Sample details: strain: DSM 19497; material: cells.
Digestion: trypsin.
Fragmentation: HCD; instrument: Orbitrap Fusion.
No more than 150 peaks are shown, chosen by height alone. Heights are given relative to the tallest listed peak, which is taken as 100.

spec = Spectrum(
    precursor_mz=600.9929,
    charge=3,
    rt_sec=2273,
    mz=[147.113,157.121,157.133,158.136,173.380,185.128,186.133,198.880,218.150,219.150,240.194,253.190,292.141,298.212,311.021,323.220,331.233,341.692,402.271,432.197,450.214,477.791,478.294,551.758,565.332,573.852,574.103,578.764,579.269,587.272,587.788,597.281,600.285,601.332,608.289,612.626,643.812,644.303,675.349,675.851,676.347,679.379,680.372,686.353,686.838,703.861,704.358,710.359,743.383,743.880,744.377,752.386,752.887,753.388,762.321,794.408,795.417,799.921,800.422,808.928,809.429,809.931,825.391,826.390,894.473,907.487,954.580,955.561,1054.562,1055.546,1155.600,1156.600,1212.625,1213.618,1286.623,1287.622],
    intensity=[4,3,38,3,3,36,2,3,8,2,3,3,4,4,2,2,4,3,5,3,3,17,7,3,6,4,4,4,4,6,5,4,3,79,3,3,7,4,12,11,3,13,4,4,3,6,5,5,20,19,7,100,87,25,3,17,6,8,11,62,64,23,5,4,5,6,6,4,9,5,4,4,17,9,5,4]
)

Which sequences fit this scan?
ALLPGHGTFLDNYALAK, probability 99%

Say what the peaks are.
147.113 y1, 157.133 a2, 158.136 a2 13C, 185.128 b2, 186.133 b2 13C, 218.150 y2, 292.141 int. PGH, 298.212 b3, 331.233 y3, 402.271 y4, 450.214 int. PGHGT, 565.332 y5, 597.281 int. PGHGTF, 675.349 y12++, 675.851 y12++ 13C, 676.347 y12++ 13C2, 679.379 y6, 703.861 y13++, 704.358 y13++ 13C, 743.383 y14-H2O++, 743.880 y14-H2O++ 13C, 744.377 y14-H2O++ 13C2, 752.386 y14++, 752.887 y14++ 13C, 753.388 y14++ 13C2, 794.408 y7, 795.417 y7 13C, 799.921 y15-H2O++, 800.422 y15-NH3++, 808.928 y15++, 809.429 y15++ 13C, 809.931 y15++ 13C2, 894.473 b9, 907.487 y8, 1054.562 y9, 1155.600 y10, 1156.600 y10 13C, 1212.625 y11, 1213.618 y11 13C